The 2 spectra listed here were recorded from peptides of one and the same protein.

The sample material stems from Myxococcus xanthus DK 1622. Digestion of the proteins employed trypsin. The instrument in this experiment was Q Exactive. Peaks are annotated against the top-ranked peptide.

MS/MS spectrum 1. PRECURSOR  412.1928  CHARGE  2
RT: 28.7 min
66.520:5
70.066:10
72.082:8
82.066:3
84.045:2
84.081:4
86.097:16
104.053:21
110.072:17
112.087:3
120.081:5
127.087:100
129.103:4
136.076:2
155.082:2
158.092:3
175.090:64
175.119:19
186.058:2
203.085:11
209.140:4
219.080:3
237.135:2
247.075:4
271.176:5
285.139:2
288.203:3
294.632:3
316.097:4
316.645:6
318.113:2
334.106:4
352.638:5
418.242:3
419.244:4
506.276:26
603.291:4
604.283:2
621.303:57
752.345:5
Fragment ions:
86.097: immonium L/I
104.053: immonium M
112.087: immonium R-NH3
158.092: y1-NH3
175.090: a2
175.119: y1
203.085: b2
219.080: internal SM
247.075: internal MD
271.176: y2-NH3
288.203: y2
316.097: internal MDS-H2O
318.113: b3
334.106: internal MDS
419.244: y3
506.276: y4
603.291: y5-H2O
621.303: y5
752.345: y6
Top hit: AMDSMLR, probability 0.99

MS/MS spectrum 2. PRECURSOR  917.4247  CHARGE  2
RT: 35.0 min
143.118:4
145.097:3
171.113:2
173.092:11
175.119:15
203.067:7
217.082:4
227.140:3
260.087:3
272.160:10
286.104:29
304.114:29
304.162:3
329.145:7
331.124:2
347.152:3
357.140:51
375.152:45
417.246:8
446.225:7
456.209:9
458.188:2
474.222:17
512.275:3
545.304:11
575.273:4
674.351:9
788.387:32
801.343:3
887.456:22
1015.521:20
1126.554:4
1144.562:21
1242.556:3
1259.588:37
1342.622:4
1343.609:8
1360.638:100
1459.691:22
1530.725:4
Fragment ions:
143.118: internal AV-CO
145.097: internal TA-CO
171.113: internal AV
173.092: internal TA
175.119: y1
203.067: b2
217.082: internal DT
272.160: internal TAV
286.104: b3-H2O
304.114: b3
304.162: y2
357.140: b4-H2O
375.152: b4
417.246: y3
446.225: a5
456.209: b5-H2O
474.222: b5
545.304: y4
575.273: b6
674.351: y5
788.387: y6
887.456: y7
1015.521: y8
1126.554: y9-H2O
1144.562: y9
1242.556: y10-NH3
1259.588: y10
1342.622: y11-H2O
1343.609: y11-NH3
1360.638: y11
1459.691: y12
Top hit: SDTAVTDEQVNEQLER, probability 0.99

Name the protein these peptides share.
Trigger factor (tig, Q1DAT1).

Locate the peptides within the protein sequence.
SDTAVTDEQVNEQLER (128-143), AMDSMLR (311-317).

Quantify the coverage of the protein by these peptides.
Sequence coverage is 5% (23 of 425 residues).